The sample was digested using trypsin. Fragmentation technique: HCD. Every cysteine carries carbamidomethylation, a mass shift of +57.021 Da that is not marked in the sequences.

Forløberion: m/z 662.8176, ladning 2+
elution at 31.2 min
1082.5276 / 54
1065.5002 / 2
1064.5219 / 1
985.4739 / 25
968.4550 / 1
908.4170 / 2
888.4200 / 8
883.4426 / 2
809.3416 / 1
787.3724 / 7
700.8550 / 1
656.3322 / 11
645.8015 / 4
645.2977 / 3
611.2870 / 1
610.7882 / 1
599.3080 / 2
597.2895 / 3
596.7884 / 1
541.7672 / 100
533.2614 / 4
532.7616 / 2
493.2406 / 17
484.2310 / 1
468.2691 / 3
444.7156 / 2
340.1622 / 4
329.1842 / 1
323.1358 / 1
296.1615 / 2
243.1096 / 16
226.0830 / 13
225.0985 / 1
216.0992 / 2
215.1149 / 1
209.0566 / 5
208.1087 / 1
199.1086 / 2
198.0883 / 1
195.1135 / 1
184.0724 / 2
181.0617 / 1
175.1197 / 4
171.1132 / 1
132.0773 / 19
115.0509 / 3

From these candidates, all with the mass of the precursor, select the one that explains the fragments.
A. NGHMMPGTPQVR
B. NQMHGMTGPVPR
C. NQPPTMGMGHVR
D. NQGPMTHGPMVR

Answer: C

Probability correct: 99%
Peak annotations: int PT-CO (171.1132), y1 (175.1197), int PP (195.1135), int PT (199.1086), a2 (215.1149), b2-H2O (225.0985), b2-NH3 (226.0830), b2 (243.1096), int PPT (296.1615), b3-NH3 (323.1358), b3 (340.1622), y8^2 (444.7156), y4 (468.2691), y9-H2O^2 (484.2310), y9^2 (493.2406), y10-H2O^2 (532.7616), y10^2 (541.7672), y11-H2O^2 (596.7884), y11-NH3^2 (597.2895), y5 (599.3080), y6 (656.3322), y7 (787.3724), y8 (888.4200), y9-NH3 (968.4550), y9 (985.4739), y10-H2O (1064.5219), y10-NH3 (1065.5002), y10 (1082.5276)